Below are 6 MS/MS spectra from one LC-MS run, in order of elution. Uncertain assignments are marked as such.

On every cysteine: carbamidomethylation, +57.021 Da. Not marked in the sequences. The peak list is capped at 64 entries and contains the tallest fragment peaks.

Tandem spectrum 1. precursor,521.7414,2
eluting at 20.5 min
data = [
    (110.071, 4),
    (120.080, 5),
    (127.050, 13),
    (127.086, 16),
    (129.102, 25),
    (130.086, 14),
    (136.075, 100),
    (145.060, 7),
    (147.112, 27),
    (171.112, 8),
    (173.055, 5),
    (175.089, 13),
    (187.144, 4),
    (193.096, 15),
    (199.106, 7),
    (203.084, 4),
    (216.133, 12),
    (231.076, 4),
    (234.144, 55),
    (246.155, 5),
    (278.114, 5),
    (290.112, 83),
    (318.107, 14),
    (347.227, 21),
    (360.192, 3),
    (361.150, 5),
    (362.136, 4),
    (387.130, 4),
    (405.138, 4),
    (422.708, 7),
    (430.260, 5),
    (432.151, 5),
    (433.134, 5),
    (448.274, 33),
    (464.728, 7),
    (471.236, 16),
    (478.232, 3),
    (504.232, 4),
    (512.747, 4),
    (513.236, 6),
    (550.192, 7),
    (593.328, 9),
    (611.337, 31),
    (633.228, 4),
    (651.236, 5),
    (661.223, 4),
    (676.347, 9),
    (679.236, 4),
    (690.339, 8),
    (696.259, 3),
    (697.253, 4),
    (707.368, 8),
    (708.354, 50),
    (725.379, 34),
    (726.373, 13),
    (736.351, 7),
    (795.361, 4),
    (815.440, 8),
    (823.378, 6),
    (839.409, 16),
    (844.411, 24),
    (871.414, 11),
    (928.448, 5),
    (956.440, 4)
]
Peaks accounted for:
147.112: y1 +K
234.144: y2 +S
347.227: y3 +L
448.274: y4 +T
611.337: y5 +Y
725.379: y6 +N
318.107: b3 +D[Dehydrated]GY
432.151: b4 +N
696.259: b6 +YT
129.102: y1-H2O
130.086: y1-NH3
216.133: y2-H2O
430.260: y4-H2O
593.328: y5-H2O
707.368: y6-H2O
708.354: y6-NH3
871.414: y7-NH3
679.236: b6-NH3
127.050: a2
290.112: a3
278.114: internal YN
136.075: imm Y
Candidate: D[Dehydrated]GYNYTLSK (0.75); or none of these (0.25)

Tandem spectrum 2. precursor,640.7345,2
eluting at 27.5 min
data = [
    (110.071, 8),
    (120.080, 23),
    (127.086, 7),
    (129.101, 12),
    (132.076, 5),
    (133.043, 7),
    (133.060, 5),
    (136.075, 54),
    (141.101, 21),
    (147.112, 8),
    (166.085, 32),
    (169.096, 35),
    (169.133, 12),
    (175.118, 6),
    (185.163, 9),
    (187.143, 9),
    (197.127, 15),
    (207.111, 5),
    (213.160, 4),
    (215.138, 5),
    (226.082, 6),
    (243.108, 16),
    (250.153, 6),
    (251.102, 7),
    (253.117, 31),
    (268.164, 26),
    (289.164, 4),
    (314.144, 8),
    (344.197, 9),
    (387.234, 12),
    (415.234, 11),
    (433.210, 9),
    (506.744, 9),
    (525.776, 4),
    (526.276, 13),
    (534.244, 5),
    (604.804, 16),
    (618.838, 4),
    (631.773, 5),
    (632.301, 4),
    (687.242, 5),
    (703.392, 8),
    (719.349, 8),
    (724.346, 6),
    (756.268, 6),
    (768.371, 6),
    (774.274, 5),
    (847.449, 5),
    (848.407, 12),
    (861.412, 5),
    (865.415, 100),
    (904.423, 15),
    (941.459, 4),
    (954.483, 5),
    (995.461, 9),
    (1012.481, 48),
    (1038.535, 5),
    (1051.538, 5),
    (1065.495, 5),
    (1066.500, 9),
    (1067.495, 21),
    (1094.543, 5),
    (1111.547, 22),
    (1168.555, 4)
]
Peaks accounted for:
166.085: y1 +F
253.117: y2 +S
243.108: b2 +NQ
314.144: b3 +A
226.082: b2-NH3
687.242: b7-H2O
120.080: imm F
133.043: imm C(cam)
136.075: imm Y
Candidate: NQASCGSCYSF (0.55); or none of these (0.45)

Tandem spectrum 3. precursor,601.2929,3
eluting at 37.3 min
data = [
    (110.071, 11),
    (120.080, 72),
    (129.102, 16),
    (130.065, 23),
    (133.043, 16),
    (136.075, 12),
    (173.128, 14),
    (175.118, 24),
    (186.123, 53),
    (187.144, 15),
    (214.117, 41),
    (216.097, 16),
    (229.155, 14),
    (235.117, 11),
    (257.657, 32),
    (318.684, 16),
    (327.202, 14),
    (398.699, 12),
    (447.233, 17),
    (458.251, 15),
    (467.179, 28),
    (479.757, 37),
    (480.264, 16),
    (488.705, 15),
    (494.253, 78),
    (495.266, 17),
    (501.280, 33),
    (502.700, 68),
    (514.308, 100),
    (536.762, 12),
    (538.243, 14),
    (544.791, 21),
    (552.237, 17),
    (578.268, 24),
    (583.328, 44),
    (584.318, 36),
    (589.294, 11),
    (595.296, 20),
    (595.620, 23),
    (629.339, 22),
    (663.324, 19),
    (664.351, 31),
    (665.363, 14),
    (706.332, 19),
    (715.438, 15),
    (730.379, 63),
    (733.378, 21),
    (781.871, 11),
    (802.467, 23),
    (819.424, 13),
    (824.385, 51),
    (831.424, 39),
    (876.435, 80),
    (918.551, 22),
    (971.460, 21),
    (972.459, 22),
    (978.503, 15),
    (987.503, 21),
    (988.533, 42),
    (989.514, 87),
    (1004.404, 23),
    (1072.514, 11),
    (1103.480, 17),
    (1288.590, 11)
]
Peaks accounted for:
175.118: y1 +R
514.308: y4 +PNK
257.657: y4²⁺
629.339: y5 +D
730.379: y6 +T
831.424: y7 +T
978.503: y8 +F
664.351: b5
824.385: b6 +C
971.460: b7 +F
1072.514: b8 +T
536.762: b8²⁺
1288.590: b10 +TD
578.268: b9-H2O²⁺
595.296: p-H2O³⁺
595.620: p-NH3³⁺
120.080: imm F
133.043: imm C(cam)
972.459: b7 13C
Candidate: [Glu->pyro-Glu]-ELRPWCFTTDPNKR (0.35); or none of these (0.65)

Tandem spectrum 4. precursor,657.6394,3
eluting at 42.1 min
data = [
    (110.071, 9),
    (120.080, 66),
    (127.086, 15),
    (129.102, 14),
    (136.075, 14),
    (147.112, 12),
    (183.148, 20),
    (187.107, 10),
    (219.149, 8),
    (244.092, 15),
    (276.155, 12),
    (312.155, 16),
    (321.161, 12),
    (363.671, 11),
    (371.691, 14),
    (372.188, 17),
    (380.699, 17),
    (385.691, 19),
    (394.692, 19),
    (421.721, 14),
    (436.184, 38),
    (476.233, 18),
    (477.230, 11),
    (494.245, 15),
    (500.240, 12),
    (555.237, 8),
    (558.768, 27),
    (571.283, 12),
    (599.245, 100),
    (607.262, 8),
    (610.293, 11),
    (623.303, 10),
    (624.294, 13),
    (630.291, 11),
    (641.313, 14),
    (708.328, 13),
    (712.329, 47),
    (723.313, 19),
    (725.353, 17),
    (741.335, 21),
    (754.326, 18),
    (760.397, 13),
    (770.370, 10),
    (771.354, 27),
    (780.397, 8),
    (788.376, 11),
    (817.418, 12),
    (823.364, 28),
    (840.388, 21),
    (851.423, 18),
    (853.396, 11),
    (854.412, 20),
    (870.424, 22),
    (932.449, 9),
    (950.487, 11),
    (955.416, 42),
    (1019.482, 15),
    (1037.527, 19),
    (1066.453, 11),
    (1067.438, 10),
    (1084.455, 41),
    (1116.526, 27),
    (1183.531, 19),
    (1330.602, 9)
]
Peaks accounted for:
147.112: y1 +K
276.155: y2 +E
436.184: y3 +C
599.245: y4 +Y
712.329: y5 +I
840.388: y6 +Q
955.416: y7 +D
1084.455: y8 +E
1183.531: y9 +V
1330.602: y10 +F
494.245: b4
641.313: b5 +F
321.161: b5²⁺
788.376: b6 +F
394.692: b6²⁺
630.291: b10²⁺
129.102: y1-H2O
823.364: y6-NH3
1066.453: y8-H2O
1067.438: y8-NH3
476.233: b4-H2O
623.303: b5-H2O
624.294: b5-NH3
312.155: b5-H2O²⁺
770.370: b6-H2O
771.354: b6-NH3
385.691: b6-H2O²⁺
870.424: b7-NH3
500.240: b8-NH3²⁺
244.092: internal DQ
110.071: imm H
120.080: imm F
136.075: imm Y
Candidate: QK[Carbamyl]GHFFVEDQIYCEK (0.90)

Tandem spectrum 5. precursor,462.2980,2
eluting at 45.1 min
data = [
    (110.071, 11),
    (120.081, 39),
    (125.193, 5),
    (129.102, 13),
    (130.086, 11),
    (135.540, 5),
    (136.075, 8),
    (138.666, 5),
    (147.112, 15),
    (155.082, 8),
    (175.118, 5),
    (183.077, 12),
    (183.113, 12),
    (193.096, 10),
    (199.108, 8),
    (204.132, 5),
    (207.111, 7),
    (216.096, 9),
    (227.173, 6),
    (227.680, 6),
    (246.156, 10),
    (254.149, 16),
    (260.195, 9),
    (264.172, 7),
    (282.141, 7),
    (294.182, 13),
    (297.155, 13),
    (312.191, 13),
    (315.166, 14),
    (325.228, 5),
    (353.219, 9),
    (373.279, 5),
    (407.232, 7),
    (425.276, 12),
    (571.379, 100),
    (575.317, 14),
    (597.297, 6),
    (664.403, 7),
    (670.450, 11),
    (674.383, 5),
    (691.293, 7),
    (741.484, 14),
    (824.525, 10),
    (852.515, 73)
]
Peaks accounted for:
147.112: y1 +K
260.195: y2 +L
373.279: y3 +L
571.379: y5 +PT
670.450: y6 +V
741.484: y7 +A
824.525: y8 +T[Dehydrated]
183.113: b2 +VT[Dehydrated]
254.149: b3 +A
353.219: b4 +V
664.403: b7 +PTL
129.102: y1-H2O
130.086: y1-NH3
294.182: internal PTL-H2O
312.191: internal PTL
425.276: internal PTLL
Candidate: VT[Dehydrated]AVPTLLK (0.90)

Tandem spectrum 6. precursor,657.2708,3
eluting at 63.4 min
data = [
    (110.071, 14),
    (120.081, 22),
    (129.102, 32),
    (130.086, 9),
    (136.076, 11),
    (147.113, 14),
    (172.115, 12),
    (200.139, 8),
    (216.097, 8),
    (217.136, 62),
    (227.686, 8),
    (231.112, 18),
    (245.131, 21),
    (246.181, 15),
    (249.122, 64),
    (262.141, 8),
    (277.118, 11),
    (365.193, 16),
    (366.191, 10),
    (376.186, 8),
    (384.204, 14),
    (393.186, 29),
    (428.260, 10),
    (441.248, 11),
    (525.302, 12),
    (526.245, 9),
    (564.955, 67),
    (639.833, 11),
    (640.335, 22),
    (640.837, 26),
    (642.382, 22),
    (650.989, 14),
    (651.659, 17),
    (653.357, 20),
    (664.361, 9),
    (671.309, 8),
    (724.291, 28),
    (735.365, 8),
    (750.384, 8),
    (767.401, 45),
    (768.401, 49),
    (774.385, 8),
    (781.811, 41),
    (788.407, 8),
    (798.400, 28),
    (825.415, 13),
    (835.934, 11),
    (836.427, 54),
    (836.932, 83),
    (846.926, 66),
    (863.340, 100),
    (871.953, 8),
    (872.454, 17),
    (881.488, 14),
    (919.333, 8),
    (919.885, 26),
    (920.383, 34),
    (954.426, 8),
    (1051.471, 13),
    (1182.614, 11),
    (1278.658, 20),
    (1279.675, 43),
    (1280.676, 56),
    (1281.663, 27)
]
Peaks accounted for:
671.309: y5
954.426: y8 +PAD
1051.471: y9 +P
526.245: y9²⁺
724.291: y12²⁺ +ME[Cation:Na]N
781.811: y13²⁺ +D
863.340: y14²⁺ +Y
919.885: y15²⁺ +L
245.131: b2 +ML
919.333: b7
217.136: a2
120.081: imm F
136.076: imm Y
920.383: y15²⁺ 13C
Candidate: MLYDMENPPADEYFGR plus a sodium ion in place of a proton (+21.982 Da), site not determined (0.40); or none of these (0.60)

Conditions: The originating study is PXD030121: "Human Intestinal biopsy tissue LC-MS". Source organism: Homo sapiens. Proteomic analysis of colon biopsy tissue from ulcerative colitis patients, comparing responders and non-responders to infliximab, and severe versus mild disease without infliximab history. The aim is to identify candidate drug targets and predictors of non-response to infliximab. Sample conditions: material: colon biopsy tissue; clinical group: severe ulcerative colitis; treatment: none (no infliximab history). Digestion was done with trypsin. Mass spectrometer: Orbitrap Exploris 480. Fragmentation method: HCD.